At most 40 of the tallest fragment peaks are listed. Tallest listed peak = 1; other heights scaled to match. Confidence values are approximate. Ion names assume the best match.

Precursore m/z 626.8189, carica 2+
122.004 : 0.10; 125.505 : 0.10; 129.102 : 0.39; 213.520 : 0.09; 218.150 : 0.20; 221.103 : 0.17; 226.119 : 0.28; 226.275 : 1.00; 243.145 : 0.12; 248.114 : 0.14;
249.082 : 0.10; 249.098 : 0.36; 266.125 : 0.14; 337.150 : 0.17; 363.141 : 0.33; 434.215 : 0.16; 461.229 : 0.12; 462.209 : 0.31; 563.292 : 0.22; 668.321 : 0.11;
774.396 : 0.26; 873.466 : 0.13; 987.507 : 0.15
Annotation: 249.098 b2-NH3, 363.141 b3-NH3, 462.209 b4-NH3, 774.396 y7, 218.150 y2, 987.507 y9, 266.125 b2, 248.114 b2-H2O, 873.466 y8, 461.229 y4, 243.145 int NK
Leading candidate: QHNVIAEENKA
Conf.: 99%
Alternatives: none in contention
Elemental formula: C52H85N17O19
Precursor error: +2.0 ppm

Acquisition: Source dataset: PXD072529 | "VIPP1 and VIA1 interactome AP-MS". The study covers Synechocystis sp. PCC 6803 and Chlamydomonas reinhardtii. Sample conditions: extract: co-immunoprecipitation eluate, in-gel trypsin digest. Proteins were digested with trypsin. Fragment ions were generated by HCD.